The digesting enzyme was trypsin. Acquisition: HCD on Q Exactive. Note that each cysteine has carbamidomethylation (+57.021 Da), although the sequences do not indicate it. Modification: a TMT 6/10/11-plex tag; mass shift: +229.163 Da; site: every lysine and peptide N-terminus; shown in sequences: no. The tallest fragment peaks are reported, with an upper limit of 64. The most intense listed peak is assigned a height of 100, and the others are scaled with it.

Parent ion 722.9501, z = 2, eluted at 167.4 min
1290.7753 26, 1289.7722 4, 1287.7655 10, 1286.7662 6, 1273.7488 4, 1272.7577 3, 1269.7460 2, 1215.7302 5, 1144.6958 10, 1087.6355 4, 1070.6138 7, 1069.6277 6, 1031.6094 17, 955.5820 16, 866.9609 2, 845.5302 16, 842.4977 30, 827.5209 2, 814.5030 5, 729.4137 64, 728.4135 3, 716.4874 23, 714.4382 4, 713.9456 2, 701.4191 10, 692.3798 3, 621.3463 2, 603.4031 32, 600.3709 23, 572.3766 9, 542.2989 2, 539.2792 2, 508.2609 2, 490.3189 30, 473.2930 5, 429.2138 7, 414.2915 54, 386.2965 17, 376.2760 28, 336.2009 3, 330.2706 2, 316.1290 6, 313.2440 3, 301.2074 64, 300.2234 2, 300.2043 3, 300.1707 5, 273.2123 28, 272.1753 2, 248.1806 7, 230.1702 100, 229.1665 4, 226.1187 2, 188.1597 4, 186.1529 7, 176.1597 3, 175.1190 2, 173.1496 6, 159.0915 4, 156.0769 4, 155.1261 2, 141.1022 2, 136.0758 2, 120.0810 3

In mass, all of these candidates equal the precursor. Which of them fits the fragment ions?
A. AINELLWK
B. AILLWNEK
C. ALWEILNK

It is C, ALWEILNK. Matches (b and y ions) = 6 for A, 6 for B and 14 for C.

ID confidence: 0.99
Annotation:
ion	m/z
cleaved tag	230.1702
b4	729.4137
b1	301.2074
b2	414.2915
y3	603.4031
y2	490.3189
b5	842.4977
a1	273.2123
y1	376.2760
y4	716.4874
b3	600.3709
y6	1031.6094
a2	386.2965
b6	955.5820
y5	845.5302
y7	1144.6958
a4	701.4191
a3	572.3766
LWE internal	429.2138
WE internal	316.1290
b7	1069.6277
a5	814.5030
LW internal	300.1707
y2-NH3	473.2930
imm. W	159.0915
precursor-NH3++	714.4382
y5-H2O	827.5209
LWEI internal	542.2989
precursor-H2O++	713.9456
LW-CO internal	272.1753